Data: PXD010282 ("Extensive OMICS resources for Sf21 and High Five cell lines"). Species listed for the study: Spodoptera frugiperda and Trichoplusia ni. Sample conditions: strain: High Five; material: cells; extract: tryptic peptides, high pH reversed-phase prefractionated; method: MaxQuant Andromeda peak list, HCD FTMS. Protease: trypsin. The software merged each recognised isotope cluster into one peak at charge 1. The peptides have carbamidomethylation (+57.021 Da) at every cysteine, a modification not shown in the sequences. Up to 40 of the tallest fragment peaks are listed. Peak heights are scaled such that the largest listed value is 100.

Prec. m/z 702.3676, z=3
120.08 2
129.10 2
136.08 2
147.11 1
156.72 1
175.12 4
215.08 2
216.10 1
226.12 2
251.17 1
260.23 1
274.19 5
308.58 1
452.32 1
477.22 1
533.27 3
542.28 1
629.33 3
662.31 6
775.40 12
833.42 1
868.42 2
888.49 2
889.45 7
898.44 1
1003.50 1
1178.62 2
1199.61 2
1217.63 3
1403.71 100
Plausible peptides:
1. KGTENVPYLNTLLEGSDVR, 0.90
Mods: none
Molecular formula: C91H149N25O32
Calculated mass: 2104.0800 Da
Precursor error: +0.4 ppm
Protein: Uncharacterized protein LOC113496321 (LOC113496321, A0A7E5VSG0)
Residues: 181-199
Species: Trichoplusia ni
Observed mass: 2104.081 Da
Residues whose order the peaks leave open: K1-V6, P7-Y8, L9-T11, G15-D17
Peak annotations:
120.08 2 unknown
129.10 2 unknown
136.08 2 imm. Y
147.11 1 unknown
156.72 1 unknown
175.12 4 y1
215.08 2 unknown
216.10 1 unknown
226.12 2 unknown
251.17 1 unknown
260.23 1 unknown
274.19 5 y2
308.58 1 unknown
452.32 1 unknown
477.22 1 unknown
533.27 3 y5
542.28 1 unknown
629.33 3 b6
662.31 6 y6
775.40 12 y7
833.42 1 unknown
868.42 2 unknown
888.49 2 y8
889.45 7 b8
898.44 1 unknown
1003.50 1 unknown
1178.62 2 unknown
1199.61 2 b11-H2O
1217.63 3 b11
1403.71 100 unknown